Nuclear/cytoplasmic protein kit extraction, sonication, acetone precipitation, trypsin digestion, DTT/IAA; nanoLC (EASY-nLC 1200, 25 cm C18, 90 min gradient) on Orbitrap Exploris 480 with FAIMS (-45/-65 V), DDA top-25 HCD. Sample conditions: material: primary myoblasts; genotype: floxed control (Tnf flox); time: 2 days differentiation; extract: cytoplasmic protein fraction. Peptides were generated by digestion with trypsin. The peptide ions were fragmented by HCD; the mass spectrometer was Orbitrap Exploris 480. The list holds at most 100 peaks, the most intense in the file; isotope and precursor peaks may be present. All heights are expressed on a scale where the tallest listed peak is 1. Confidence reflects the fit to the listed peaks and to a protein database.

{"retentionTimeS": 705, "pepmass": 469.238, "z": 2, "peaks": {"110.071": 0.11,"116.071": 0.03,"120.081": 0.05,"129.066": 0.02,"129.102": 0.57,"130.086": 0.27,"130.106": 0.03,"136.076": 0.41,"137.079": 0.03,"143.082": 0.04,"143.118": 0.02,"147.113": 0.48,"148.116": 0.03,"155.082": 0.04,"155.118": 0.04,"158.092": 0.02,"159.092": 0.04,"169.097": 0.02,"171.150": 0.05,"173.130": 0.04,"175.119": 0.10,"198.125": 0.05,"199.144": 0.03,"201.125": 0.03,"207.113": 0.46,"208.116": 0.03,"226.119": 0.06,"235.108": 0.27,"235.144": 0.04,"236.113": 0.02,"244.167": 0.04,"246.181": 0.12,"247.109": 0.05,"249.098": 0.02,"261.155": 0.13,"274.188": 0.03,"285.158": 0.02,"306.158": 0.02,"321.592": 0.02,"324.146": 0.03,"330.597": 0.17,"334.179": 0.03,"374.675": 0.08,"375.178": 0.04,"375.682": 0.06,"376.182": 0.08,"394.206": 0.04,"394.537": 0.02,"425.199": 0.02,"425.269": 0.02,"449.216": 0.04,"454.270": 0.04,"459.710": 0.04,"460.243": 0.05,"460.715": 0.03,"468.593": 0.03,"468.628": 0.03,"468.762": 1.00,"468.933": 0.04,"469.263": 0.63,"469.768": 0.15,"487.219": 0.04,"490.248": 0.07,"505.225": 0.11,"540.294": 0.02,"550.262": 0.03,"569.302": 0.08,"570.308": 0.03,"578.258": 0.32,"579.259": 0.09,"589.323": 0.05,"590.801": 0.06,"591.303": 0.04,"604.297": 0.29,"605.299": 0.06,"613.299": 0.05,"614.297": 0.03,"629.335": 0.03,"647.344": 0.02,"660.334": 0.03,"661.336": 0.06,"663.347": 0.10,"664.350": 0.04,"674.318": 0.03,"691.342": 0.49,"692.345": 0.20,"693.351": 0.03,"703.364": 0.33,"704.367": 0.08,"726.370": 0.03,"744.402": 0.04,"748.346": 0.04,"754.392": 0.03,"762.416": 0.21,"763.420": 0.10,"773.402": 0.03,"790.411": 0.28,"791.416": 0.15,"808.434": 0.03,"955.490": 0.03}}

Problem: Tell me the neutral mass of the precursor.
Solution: Neutral mass = 2 × (m/z − 1.00728) = 936.461 Da.

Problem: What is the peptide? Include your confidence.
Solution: AYVVEDNK, 99%

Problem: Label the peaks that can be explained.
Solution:
129.102: y1-H2O
147.113: y1
207.113: a2
136.076: imm. Y
703.364: y6
604.297: y5
235.108: b2
130.086: y1-NH3
261.155: y2
505.225: y4
376.182: y3
704.367: y6 13C
605.299: y5 13C
487.219: y4-H2O
208.116: a2 13C
130.106: y1-H2O 13C
148.116: y1 13C
334.179: b3
137.079: imm. Y 13C
425.199: y7-NH3 2+
236.113: b2 13C
Probable co-eluting peptide: RYEEIVK, charge 2, m/z 468.76; its peaks: y2 246.181, b3 449.216, b4 578.258, b5 691.342, b6 790.411